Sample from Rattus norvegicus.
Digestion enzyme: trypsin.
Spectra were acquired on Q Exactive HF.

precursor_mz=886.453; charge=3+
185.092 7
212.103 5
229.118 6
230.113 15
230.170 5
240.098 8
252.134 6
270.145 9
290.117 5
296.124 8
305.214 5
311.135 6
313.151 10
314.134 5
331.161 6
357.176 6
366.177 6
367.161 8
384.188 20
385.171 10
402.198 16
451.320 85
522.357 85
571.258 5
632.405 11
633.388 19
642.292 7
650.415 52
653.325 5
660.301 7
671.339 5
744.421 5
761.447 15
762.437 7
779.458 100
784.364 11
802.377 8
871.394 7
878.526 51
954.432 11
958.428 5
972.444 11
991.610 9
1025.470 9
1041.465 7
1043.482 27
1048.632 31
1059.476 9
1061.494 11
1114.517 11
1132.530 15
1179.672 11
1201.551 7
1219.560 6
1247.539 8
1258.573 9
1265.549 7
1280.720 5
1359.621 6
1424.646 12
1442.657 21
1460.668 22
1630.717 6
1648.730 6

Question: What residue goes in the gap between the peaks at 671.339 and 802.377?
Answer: A residue mass of 131.040, that of methionine (M), matches the observed gap of 131.038.

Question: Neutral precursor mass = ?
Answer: Evaluating 3 × (m/z − 1.00728) gives 2656.337 Da.

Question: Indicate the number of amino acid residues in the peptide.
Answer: Number of residues: 24.

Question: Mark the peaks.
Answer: 451.320 is y1 +K[TMTpro]; 522.357 is y2 +A; 650.415 is y3 +Q; 779.458 is y4 +E; 878.526 is y5 +V; 991.610 is y6 +L; 1048.632 is y7 +G; 1179.672 is y8 +M; 1280.720 is y9 +T; 230.113 is b2 +QT; 331.161 is b3 +T; 402.198 is b4 +A; 671.339 is b7 +PAT; 802.377 is b8 +M; 1061.494 is b11 +STA; 1132.530 is b12 +A; 1219.560 is b13 +S; 632.405 is y3-H2O; 633.388 is y3-NH3; 761.447 is y4-H2O; 762.437 is y4-NH3; 212.103 is b2-H2O; 313.151 is b3-H2O; 314.134 is b3-NH3; 384.188 is b4-H2O; 385.171 is b4-NH3; 653.325 is b7-H2O; 784.364 is b8-H2O; 871.394 is b9-H2O; 972.444 is b10-H2O; 1043.482 is b11-H2O; 1114.517 is b12-H2O; 1201.551 is b13-H2O; 1258.573 is b14-H2O; 1359.621 is b15-H2O; 1460.668 is b16-H2O; 1648.730 is b18-H2O; 229.118 is internal-VE; 252.134 is internal-TAP-H2O; 270.145 is internal-TAP; 290.117 is internal-TMG; 357.176 is internal-VEQ; 305.214 is whole tag

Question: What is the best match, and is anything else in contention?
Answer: QTTAPATMSTAASGTTMGLVEQAK[TMTpro], confident, 99%

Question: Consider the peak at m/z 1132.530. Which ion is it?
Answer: m/z 1132.530 represents b12, namely the first 12 residues (QTTAPATMSTAA), charge 1+.

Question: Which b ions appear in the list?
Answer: b2, b3, b4, b7, b8, b11, b12 and b13.

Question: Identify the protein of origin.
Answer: Calcium/calmodulin-dependent protein kinase type II subunit beta (Camk2b, P08413), residues 319 to 342.